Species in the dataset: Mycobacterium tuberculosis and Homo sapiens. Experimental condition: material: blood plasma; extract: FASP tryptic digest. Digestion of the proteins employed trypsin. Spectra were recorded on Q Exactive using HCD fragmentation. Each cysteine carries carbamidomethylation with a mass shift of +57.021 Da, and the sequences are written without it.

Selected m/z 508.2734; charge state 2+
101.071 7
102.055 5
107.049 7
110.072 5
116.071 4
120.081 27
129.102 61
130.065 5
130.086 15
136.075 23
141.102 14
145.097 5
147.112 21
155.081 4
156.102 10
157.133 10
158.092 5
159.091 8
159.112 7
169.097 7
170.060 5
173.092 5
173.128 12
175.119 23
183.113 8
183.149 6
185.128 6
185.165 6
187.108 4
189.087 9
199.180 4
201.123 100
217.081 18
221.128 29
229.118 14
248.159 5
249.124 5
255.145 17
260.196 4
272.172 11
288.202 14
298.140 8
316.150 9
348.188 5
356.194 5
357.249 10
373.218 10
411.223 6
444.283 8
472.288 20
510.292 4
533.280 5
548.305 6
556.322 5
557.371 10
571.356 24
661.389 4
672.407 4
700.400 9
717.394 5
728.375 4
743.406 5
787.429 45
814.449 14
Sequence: DISEVVTPR (very high, 99%)
Molecular formula: C43H74N12O16 | Monoisotopic mass: 1014.5346 Da | Error: -2.3 ppm | Share of listed intensity explained: 39% | Bonds covered: 7 of 8 | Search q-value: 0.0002 | Organism: Homo sapiens | Measured neutral mass: 1014.532 Da | Residues whose order the peaks leave open: D1-I2
Peak identities:
101.071 7 n/a
102.055 5 immonium E
107.049 7 n/a
110.072 5 n/a
116.071 4 n/a
120.081 27 n/a
129.102 61 n/a
130.065 5 n/a
130.086 15 n/a
136.075 23 n/a
141.102 14 n/a
145.097 5 n/a
147.112 21 n/a
155.081 4 n/a
156.102 10 n/a
157.133 10 n/a
158.092 5 y1-NH3
159.091 8 n/a
159.112 7 n/a
169.097 7 n/a
170.060 5 n/a
173.092 5 n/a
173.128 12 n/a
175.119 23 y1
183.113 8 n/a
183.149 6 n/a
185.128 6 n/a
185.165 6 n/a
187.108 4 n/a
189.087 9 n/a
199.180 4 n/a
201.123 100 a2
217.081 18 n/a
221.128 29 n/a
229.118 14 b2
248.159 5 n/a
249.124 5 n/a
255.145 17 y2-NH3
260.196 4 n/a
272.172 11 y2
288.202 14 n/a
298.140 8 b3-H2O
316.150 9 b3
348.188 5 n/a
356.194 5 y3-NH3
357.249 10 n/a
373.218 10 y3
411.223 6 n/a
444.283 8 n/a
472.288 20 y4
510.292 4 n/a
533.280 5 n/a
548.305 6 n/a
556.322 5 n/a
557.371 10 n/a
571.356 24 y5
661.389 4 n/a
672.407 4 n/a
700.400 9 y6
717.394 5 n/a
728.375 4 n/a
743.406 5 n/a
787.429 45 y7
814.449 14 n/a